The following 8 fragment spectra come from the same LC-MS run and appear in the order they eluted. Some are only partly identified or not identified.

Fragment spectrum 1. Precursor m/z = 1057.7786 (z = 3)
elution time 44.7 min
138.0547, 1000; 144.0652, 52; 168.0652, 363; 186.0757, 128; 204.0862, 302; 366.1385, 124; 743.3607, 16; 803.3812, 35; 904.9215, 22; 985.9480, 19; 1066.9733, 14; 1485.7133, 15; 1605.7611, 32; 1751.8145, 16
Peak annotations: none made
Sequence: no confident match

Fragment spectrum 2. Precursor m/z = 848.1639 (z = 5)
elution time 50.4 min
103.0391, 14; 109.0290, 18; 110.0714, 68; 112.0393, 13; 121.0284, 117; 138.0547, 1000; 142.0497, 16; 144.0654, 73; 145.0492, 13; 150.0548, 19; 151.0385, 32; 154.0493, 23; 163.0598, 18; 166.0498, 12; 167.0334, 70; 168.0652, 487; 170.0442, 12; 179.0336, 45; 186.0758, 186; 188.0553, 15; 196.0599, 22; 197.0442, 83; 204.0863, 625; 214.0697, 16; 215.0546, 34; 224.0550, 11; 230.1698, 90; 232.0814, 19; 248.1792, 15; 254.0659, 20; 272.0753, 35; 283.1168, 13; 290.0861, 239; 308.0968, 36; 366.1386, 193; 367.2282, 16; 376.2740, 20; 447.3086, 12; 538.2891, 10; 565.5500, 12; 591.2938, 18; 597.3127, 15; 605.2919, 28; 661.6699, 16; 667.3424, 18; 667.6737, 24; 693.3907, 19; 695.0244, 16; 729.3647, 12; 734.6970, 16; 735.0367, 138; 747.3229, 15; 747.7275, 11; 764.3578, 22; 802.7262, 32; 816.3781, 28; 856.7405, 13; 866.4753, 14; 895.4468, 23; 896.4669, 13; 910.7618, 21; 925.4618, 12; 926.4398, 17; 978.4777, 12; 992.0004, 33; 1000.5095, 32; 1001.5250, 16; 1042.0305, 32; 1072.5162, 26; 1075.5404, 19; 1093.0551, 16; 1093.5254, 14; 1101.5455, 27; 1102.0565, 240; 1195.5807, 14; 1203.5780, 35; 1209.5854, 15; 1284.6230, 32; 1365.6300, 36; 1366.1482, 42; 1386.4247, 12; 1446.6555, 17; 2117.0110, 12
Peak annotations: y1 376.2740, y7(2+) 538.2891, b1 367.2282, b3 597.3127, b6 925.4618, b7 1072.5162, b8 1209.5854, b8(2+) 605.2919, HexNAc fragment 138.0547, HexNAc fragment 144.0654, HexNAc-2H2O 168.0652, HexNAc-H2O 186.0758, HexNAc 204.0863, NeuGc-H2O 290.0861, NeuGc 308.0968, HexHexNAc 366.1386, Y0(3+) 667.3424, Y1(3+) 735.0367, Y2(3+) 802.7262, Y3(3+) 856.7405, Y4(3+) 910.7618, Y0(2+) 1000.5095, Y1(2+) 1102.0565, Y2(2+) 1203.5780, Y3(2+) 1284.6230, Y4(2+) 1365.6300, Y5(2+) 1446.6555, Imm-H 110.0714, cleaved tag 230.1698, Y0(3+) M+1 667.6737
Sequence: [+229.1629]-HTEQAEFHVSDN[+2236.7623]K[+229.1629]
Match probability: 90%
PTMs: a TMT 6/10/11-plex tag on the N-terminus, an N-glycan of composition HexNAc4Hex5NeuGc2 on N12 and a TMT 6/10/11-plex tag on K13

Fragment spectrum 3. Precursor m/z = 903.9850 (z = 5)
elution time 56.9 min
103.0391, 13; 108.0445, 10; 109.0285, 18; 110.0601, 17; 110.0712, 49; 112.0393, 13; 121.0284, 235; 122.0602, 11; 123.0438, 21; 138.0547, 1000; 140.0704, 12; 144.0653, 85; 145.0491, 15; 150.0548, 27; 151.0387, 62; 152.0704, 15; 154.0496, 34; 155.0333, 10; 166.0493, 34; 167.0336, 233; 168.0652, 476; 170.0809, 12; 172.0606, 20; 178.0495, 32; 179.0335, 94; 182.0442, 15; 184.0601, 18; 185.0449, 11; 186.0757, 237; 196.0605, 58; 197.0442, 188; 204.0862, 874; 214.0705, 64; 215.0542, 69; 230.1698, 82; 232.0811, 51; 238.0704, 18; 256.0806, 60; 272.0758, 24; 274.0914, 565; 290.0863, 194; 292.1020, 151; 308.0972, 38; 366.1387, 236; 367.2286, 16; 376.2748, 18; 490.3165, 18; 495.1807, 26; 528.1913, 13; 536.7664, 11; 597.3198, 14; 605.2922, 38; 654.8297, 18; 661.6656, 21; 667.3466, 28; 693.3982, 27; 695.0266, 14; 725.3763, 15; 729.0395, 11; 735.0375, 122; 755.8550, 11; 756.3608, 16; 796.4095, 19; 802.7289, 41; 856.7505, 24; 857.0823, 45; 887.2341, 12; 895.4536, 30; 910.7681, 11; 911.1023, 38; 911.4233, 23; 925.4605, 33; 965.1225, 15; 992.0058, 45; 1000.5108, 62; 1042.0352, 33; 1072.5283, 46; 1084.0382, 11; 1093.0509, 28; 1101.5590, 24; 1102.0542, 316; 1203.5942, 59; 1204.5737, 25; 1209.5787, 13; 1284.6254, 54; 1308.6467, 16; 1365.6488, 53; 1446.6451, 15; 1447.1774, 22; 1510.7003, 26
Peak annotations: y1 376.2748, y2 490.3165, b1 367.2286, b3 597.3198, b4 725.3763, b5 796.4095, b6 925.4605, b7 1072.5283, b7(2+) 536.7664, b8 1209.5787, b8(2+) 605.2922, b9 1308.6467, b9(2+) 654.8297, b11 1510.7003, b11(2+) 755.8550, HexNAc fragment 138.0547, HexNAc fragment 144.0653, HexNAc-2H2O 168.0652, HexNAc-H2O 186.0757, HexNAc 204.0862, HexHexNAc 366.1387, Hex2HexNAc 528.1913, Y0(3+) 667.3466, Y1(3+) 735.0375, Y2(3+) 802.7289, Y3(3+) 856.7505, Y4(3+) 910.7681, Y0(2+) 1000.5108, Y1(2+) 1102.0542, Y2(2+) 1203.5942, Y3(2+) 1284.6254, Y4(2+) 1365.6488, Imm-H 110.0712, cleaved tag 230.1698, b11(2+) M+1 756.3608, Y3(3+) M+1 857.0823
Sequence: [+229.1629]-HTEQAEFHVSDNK[+229.1629] plus an N-glycan near 2515 Da; its composition is open, taking the precursor as the M+1 isotope peak
Match probability: 90%

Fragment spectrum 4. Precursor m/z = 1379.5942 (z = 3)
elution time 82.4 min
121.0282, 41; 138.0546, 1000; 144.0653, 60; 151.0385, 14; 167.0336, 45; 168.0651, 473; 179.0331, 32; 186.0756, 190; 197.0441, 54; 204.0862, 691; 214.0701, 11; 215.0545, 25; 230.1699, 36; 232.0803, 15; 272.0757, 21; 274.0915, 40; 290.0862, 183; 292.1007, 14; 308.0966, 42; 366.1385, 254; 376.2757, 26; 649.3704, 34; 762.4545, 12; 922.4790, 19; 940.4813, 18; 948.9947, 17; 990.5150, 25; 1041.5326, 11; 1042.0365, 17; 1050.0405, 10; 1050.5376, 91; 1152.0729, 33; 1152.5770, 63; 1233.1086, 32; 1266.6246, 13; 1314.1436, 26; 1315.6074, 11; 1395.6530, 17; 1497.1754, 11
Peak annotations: y1 376.2757, y4 649.3704, y5 762.4545, y6 922.4790, y9 1266.6246, HexNAc fragment 138.0546, HexNAc fragment 144.0653, HexNAc-2H2O 168.0651, HexNAc-H2O 186.0756, HexNAc 204.0862, HexHexNAc 366.1385, Y0(2+) 948.9947, Y1(2+) 1050.5376, Y2(2+) 1152.0729, Y3(2+) 1233.1086, Y4(2+) 1314.1436, cleaved tag 230.1699, Y2(2+) M+1 1152.5770
Sequence: [+229.1629]-NSSLC[+57.0215]ALC[+57.0215]IGSEK[+229.1629], glycosylated (about 2239 Da of glycan, composition uncertain), taking the precursor as the M+1 isotope peak
Match probability: 90%

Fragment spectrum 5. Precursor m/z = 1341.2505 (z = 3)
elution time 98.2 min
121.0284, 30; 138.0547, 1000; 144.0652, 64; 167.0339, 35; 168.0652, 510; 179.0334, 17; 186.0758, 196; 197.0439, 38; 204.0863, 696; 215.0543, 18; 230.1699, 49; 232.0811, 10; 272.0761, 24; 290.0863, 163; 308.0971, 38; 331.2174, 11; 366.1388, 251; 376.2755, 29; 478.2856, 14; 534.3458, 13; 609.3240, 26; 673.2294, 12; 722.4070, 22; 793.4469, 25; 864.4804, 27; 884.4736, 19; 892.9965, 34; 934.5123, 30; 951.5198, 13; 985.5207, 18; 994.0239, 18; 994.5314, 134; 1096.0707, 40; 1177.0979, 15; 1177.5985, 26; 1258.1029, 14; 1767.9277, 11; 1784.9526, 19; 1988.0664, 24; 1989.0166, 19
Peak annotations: y1 376.2755, y3 534.3458, b1 331.2174, b2 478.2856, b3 609.3240, b4 722.4070, b5 793.4469, b6 864.4804, b7 951.5198, HexNAc fragment 138.0547, HexNAc fragment 144.0652, HexNAc-2H2O 168.0652, HexNAc-H2O 186.0758, HexNAc 204.0863, NeuGc-H2O 290.0863, NeuGc 308.0971, HexHexNAc 366.1388, Y0(2+) 892.9965, Y1(2+) 994.5314, Y2(2+) 1096.0707, Y3(2+) 1177.0979, Y4(2+) 1258.1029, Y0 1784.9526, Y1 1988.0664, cleaved tag 230.1699, Y3(2+) M+1 1177.5985
Sequence: [+229.1629]-TFMLAASWN[+2236.7623]GTK[+229.1629]
Match probability: 90%
PTMs: a TMT 6/10/11-plex tag on the N-terminus, an N-glycan of composition HexNAc4Hex5NeuGc2 on N9 and a TMT 6/10/11-plex tag on K12

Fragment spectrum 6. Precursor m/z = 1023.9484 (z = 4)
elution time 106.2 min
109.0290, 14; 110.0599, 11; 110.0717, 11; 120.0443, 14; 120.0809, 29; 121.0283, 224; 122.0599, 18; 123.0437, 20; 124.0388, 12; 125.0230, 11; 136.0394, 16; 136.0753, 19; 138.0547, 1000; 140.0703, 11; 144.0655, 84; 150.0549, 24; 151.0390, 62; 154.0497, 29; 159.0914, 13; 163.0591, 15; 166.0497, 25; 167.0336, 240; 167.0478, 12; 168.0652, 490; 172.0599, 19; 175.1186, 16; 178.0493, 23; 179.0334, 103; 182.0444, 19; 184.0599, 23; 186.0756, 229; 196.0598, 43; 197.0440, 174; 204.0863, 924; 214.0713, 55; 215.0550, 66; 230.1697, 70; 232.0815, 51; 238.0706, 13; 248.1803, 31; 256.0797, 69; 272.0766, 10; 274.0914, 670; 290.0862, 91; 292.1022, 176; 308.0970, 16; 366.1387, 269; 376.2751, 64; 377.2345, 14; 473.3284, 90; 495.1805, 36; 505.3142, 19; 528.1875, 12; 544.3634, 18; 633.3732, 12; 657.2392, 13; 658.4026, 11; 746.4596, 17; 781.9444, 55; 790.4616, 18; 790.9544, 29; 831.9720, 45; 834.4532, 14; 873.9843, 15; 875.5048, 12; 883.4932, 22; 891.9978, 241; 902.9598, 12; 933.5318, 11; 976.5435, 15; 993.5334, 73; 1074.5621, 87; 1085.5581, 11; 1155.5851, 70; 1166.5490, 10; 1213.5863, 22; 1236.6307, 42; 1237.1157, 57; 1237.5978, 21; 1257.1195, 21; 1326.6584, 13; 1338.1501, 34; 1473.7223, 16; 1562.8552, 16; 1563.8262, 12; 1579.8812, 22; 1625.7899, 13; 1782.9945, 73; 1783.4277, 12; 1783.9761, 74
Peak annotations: y1 376.2751, y2 505.3142, y3 633.3732, y4 746.4596, y5 875.5048, y6 976.5435, b1 377.2345, b5 834.4532, HexNAc fragment 138.0547, HexNAc fragment 144.0655, HexNAc-2H2O 168.0652, HexNAc-H2O 186.0756, HexNAc 204.0863, NeuAc-H2O 274.0914, NeuGc-H2O 290.0862, NeuAc 292.1022, NeuGc 308.0970, HexHexNAc 366.1387, Hex2HexNAc 528.1875, HexHexNAcNeuAc 657.2392, Y0(2+) 790.4616, Y1(2+) 891.9978, Y2(2+) 993.5334, Y3(2+) 1074.5621, Y4(2+) 1155.5851, Y5(2+) 1236.6307, Y0 1579.8812, Y1 1782.9945, Imm-F 120.0809, cleaved tag 230.1697
Sequence: [+229.1629]-FN[+2511.8628]LTEIQEK[+229.1629] via the M+1 peak
Match probability: 90%
PTMs: a TMT 6/10/11-plex tag on the N-terminus, an N-glycan of composition HexNAc4Hex5NeuAc2NeuGc1 on N2 and a TMT 6/10/11-plex tag on K9

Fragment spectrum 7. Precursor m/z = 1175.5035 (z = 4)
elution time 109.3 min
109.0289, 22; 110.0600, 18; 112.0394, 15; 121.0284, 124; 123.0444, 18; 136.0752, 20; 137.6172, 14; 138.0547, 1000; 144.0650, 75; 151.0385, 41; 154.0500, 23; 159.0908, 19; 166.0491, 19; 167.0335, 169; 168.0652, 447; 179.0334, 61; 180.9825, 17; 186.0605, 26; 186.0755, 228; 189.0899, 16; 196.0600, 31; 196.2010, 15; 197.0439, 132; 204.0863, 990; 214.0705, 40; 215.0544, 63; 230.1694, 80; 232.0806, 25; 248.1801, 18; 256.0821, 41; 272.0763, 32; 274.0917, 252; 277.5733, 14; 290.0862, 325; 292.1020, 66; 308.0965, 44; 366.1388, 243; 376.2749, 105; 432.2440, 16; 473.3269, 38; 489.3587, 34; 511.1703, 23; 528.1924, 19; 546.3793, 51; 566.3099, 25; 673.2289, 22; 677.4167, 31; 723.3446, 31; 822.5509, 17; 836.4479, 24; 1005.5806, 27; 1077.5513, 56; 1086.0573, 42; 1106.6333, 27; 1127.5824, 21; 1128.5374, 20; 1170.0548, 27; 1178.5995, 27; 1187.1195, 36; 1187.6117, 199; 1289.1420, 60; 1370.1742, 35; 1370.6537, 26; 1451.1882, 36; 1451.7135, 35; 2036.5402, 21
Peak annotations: y1 376.2749, y2 489.3587, y3 546.3793, y4 677.4167, y7 1005.5806, y8 1106.6333, b4 723.3446, b5 836.4479, a3 566.3099, HexNAc fragment 138.0547, HexNAc fragment 144.0650, HexNAc-2H2O 168.0652, HexNAc-H2O 186.0755, HexNAc 204.0863, NeuAc-H2O 274.0917, NeuGc-H2O 290.0862, NeuAc 292.1020, NeuGc 308.0965, HexHexNAc 366.1388, Hex2HexNAc 528.1924, Y0(2+) 1086.0573, Y1(2+) 1187.6117, Y2(2+) 1289.1420, Y3(2+) 1370.1742, Y4(2+) 1451.1882, Imm-Y 136.0752, cleaved tag 230.1694
Sequence: [+229.1629]-SNYELN[+2527.8577]DTLSQMGIK[+229.1629]
Match probability: 90%
PTMs: a TMT 6/10/11-plex tag on the N-terminus, an N-glycan of composition HexNAc4Hex5NeuAc1NeuGc2 on N6 and a TMT 6/10/11-plex tag on K15

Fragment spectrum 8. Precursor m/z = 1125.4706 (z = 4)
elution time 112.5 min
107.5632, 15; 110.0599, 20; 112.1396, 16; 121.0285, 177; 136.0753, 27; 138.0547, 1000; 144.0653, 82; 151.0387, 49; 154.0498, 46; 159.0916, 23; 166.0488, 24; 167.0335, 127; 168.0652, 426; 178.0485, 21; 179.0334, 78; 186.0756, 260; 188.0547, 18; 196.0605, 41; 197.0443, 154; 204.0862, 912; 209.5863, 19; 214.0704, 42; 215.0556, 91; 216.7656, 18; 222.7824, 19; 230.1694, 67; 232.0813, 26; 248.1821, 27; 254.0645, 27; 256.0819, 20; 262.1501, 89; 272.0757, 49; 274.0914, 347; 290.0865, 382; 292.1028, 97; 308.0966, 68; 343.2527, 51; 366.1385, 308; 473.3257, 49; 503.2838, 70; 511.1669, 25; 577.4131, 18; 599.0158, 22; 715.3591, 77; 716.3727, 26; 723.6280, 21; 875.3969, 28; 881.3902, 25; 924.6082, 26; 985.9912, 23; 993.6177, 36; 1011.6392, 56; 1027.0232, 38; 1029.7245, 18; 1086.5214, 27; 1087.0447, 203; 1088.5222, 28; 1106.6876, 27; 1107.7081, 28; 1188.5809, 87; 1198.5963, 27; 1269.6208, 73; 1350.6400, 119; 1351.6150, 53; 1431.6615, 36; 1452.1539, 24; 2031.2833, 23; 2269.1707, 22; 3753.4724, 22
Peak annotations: y2 262.1501, b1 343.2527, b2 503.2838, b4 715.3591, b5 875.3969, b8 1198.5963, HexNAc fragment 138.0547, HexNAc fragment 144.0653, HexNAc-2H2O 168.0652, HexNAc-H2O 186.0756, HexNAc 204.0862, NeuAc-H2O 274.0914, NeuGc-H2O 290.0865, NeuAc 292.1028, NeuGc 308.0966, HexHexNAc 366.1385, Y1(2+) 1087.0447, Y2(2+) 1188.5809, Y3(2+) 1269.6208, Y4(2+) 1350.6400, Y5(2+) 1431.6615, cleaved tag 230.1694
Sequence: [+229.1629]-LC[+57.0215]PDC[+57.0215]PLLAPLN[+2527.8577]DSR via the M+1 peak
Match probability: 90%
PTMs: a TMT 6/10/11-plex tag on the N-terminus, carbamidomethylation on C2, carbamidomethylation on C5 and an N-glycan of composition HexNAc4Hex5NeuAc1NeuGc2 on N12

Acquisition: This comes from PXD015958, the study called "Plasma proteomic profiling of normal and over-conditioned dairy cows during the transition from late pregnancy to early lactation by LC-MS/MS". Source organism: Bos taurus. The study asks how the plasma proteome of dairy cows changes during the transition from late pregnancy to early lactation, and whether it differs between over-conditioned (high body condition score) and normal cows. Plasma from 5 cows per group at days -49, +7 and +21 relative to calving was measured by TMT 10plex quantitative proteomics, with a pooled internal standard in each plex. Enzymatic digestion was performed using trypsin. Which instrument? Q Exactive Plus.